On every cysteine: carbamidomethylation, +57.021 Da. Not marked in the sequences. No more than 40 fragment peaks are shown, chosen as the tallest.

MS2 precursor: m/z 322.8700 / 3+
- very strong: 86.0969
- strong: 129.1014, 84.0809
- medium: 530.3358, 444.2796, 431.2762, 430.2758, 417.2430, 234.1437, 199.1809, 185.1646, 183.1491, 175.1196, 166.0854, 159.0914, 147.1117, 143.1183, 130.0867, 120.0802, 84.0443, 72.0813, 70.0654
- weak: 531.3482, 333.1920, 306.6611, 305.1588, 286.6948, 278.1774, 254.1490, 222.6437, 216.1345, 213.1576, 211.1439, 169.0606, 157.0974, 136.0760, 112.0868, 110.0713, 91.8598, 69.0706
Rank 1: KYSIKISK [more likely than not, 80%]
Peak labels: immonium K-NH3 at 84.0809; immonium L/I at 86.0969; y1-H2O at 129.1014; y1-NH3 at 130.0867; immonium Y at 136.0760; y1 at 147.1117; y2-H2O at 216.1345; y2 at 234.1437

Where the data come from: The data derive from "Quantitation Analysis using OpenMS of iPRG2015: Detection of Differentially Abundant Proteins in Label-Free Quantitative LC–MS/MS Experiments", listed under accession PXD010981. The sample derives from Saccharomyces cerevisiae. Proteins were cut into peptides with trypsin. MS2 spectra: HCD, acquired on Q Exactive.